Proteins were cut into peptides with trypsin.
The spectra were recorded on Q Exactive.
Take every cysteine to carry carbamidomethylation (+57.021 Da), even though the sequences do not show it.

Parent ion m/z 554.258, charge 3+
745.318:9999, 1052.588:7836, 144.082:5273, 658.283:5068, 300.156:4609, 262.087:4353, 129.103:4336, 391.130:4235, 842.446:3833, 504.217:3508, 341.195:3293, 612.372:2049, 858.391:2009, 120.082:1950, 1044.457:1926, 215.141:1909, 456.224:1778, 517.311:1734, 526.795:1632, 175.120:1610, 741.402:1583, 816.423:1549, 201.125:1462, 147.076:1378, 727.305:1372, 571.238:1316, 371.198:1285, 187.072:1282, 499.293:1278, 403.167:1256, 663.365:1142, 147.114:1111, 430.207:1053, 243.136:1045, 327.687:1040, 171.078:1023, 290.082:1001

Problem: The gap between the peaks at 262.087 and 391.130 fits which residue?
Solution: Gap: 129.043 | Match: glutamate (E) | Residue mass: 129.043

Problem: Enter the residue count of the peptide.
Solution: A total of 15 residues.

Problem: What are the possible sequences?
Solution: TCEILGELSSDDGHK
Certainty: 0.99
Lower-ranked matches: -

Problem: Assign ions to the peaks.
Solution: 147.114 (y1), 341.195 (y3), 456.224 (y4), 571.238 (y5), 658.283 (y6), 745.318 (y7), 858.391 (y8), 1044.457 (y10), 262.087 (b2), 391.130 (b3), 504.217 (b4), 129.103 (y1-H2O), 727.305 (y7-H2O), 187.072 (internal-GE), 201.125 (internal-LS), 215.141 (internal-EI-CO), 243.136 (internal-EI), 290.082 (internal-CE), 300.156 (internal-LGE), 403.167 (internal-CEI)

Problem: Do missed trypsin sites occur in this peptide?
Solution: Zero.

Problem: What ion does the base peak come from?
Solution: m/z 745.318: y7, the last 7 residues (SSDDGHK), charge 1+.